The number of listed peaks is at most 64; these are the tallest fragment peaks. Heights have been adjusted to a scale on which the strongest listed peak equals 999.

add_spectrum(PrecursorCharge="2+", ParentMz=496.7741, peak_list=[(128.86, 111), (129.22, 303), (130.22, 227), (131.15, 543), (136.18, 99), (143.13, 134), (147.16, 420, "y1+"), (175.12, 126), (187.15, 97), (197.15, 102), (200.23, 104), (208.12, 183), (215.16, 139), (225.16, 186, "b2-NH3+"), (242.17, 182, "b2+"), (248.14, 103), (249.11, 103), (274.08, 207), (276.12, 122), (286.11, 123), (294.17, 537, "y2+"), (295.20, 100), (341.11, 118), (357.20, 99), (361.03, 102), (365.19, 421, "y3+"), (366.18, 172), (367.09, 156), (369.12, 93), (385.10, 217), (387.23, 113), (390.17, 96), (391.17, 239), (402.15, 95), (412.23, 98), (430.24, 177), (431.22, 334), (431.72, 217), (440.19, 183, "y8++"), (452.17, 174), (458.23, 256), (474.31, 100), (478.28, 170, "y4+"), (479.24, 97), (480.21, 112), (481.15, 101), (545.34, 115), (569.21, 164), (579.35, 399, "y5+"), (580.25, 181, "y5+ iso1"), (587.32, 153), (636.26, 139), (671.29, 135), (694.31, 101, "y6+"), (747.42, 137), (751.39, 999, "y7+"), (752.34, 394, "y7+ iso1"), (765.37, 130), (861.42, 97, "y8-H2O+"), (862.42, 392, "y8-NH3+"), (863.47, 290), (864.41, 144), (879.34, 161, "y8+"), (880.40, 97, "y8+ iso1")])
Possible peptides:
* LQGDTLAFK [99%]
Elemental formula: C45H73N11O14
Bond coverage: 8 of 8
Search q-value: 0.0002
Protein match: CTP synthase (pyrG, Q110M9)
Organism: Trichodesmium erythraeum
Precursor neutral mass: 991.534 Da
Order not shown by the fragments: none

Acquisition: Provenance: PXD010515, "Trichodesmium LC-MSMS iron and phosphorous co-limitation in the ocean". The analysed material came from Trichodesmium erythraeum IMS101. Sample conditions: strain: IMS101. Enzyme: trypsin. Acquisition was done on Orbitrap Fusion. Low-resolution MS/MS; allow 0.5 m/z on fragment masses.